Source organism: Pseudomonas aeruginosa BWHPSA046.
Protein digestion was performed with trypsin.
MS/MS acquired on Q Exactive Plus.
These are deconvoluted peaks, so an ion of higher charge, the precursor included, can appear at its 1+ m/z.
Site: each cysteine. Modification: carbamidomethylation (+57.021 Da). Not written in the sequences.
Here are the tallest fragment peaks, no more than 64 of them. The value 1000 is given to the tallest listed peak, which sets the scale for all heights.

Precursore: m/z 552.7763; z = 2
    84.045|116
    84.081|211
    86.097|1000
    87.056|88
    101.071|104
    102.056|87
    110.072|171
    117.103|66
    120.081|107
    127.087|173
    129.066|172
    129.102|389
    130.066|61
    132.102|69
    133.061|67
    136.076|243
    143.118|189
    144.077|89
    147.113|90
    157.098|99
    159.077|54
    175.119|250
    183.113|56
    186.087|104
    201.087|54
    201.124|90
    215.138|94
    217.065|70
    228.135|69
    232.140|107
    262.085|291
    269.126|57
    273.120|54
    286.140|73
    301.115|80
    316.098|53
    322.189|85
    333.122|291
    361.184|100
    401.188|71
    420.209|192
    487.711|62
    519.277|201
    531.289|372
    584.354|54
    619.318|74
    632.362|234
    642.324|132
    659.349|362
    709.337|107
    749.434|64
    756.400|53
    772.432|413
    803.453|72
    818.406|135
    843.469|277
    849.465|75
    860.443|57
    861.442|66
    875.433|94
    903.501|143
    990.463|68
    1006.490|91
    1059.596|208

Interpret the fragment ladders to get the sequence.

With m/z 552.7763 and charge 2+, the precursor has a neutral mass of 1103.538 Da.

y ions in order from the C-terminus, measured from water plus a proton (19.018):
y1 175.119: +156.101 = R
y2 232.140: +57.021 = G
y3 361.184: +129.044 = E
y5 531.289: +170.105 = a gap (could be A + V, or G + L/I, in either order)
y6 659.349: +128.060 = Q
y7 772.432: +113.083 = L/I
y8 843.469: +71.037 = A
MH+ exceeds the last y ion by 261.08, corresponding to a gap (could be C(+57.02) + T, or M(+15.99) + N, in either order)

The b ions, taken from the N-terminus, build up from a proton (1.007):
b2 262.085: +261.078 = a gap (could be C(+57.02) + T, or M(+15.99) + N, in either order)
b3 333.122: +71.037 = A

These steps get as far as <gap 261.078>ALQ<gap 170.105>EGR, leaving the gaps open. Any L could be I.

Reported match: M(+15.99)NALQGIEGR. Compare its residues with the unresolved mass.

M(+15.99)N accounts for the 261.078 gap (calc. 261.078).
GI accounts for the 170.105 gap (calc. 170.106).
The peptide's calculated mass is 1103.539 Da.

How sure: confident, 99%
Peaks accounted for:
84.045: E-H2O immonium
86.097: L/I immonium
87.056: N immonium
101.071: Q immonium
102.056: E immonium
175.119: y1
232.140: y2
262.085: b2
269.126: b3-CH4SO
316.098: b3-NH3
333.122: b3
361.184: y3
531.289: y5
642.324: y6-NH3
659.349: y6
772.432: y7
843.469: y8